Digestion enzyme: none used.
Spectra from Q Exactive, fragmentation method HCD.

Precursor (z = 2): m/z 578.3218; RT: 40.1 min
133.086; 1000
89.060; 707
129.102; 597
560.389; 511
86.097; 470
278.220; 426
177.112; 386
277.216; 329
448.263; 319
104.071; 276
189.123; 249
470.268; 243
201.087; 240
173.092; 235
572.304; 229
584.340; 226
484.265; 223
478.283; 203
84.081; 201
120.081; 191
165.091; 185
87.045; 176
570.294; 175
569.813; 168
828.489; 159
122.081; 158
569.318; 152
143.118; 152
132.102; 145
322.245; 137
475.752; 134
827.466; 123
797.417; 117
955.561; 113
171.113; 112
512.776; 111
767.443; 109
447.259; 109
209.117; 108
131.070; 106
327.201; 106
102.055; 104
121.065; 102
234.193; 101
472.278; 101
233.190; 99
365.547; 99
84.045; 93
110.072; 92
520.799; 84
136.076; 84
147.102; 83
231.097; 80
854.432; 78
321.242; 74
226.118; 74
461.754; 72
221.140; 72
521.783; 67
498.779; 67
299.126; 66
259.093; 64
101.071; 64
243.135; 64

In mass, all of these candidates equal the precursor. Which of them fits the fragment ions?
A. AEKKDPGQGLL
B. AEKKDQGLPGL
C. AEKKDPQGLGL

Answer: C, AEKKDPQGLGL. Looking at matched b and y ions, we get 9 for A, 10 for B and 12 for C.

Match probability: 0.99
Ions assigned:
86.097 → Imm-L/I
189.123 → y2
201.087 → b2
173.092 → a2
572.304 → b5
584.340 → y6
484.265 → b9^2
478.283 → y9^2
84.081 → Imm-K-NH3
569.813 → precursor-NH3^2
569.318 → precursor-H2O^2
132.102 → y1
475.752 → b9-NH3^2
827.466 → y8
797.417 → b7
955.561 → y9
171.113 → y2-H2O
512.776 → b10^2
102.055 → Imm-E
84.045 → Imm-E-H2O
854.432 → b8
101.071 → Imm-Q